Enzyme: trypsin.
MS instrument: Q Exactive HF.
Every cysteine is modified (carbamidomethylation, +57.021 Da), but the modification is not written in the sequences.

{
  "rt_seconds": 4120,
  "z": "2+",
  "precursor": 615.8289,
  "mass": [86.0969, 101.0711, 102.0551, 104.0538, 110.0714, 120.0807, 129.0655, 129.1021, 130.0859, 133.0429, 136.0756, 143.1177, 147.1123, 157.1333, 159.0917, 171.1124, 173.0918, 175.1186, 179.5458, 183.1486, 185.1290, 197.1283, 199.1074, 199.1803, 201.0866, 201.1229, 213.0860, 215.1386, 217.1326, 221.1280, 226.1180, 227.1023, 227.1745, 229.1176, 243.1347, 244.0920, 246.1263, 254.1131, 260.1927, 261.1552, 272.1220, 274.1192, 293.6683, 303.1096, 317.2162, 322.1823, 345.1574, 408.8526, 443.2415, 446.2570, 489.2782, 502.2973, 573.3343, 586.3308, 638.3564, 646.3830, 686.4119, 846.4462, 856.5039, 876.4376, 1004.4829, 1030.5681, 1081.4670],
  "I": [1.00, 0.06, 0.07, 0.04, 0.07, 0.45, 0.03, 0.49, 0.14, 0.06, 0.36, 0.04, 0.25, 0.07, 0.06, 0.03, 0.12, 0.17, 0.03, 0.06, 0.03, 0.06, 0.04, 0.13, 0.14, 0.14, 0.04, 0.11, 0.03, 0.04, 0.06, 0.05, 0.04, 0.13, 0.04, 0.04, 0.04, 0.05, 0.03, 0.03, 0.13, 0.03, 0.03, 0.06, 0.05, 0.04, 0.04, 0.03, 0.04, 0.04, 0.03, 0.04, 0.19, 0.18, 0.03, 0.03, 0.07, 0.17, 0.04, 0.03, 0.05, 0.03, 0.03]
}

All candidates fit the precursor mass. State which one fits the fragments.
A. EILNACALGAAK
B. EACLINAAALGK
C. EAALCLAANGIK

(C)
The b and y ion matches total 2 for A, 4 for B and 10 for C.

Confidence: 99%
Peak annotations: 86.0969 [L/I immonium], 129.1021 [y1-H2O], 147.1123 [y1], 573.3343 [y6], 846.4462 [y8], 130.0859 [y1-NH3], 201.0866 [b2], 272.1220 [b3], 173.0918 [a2], 102.0551 [a1], 686.4119 [y7], 133.0429 [C(cam) immonium], 317.2162 [y3], 254.1131 [b3-H2O], 502.2973 [y5], 345.1574 [int(ALC)], 1030.5681 [y10], 260.1927 [y2]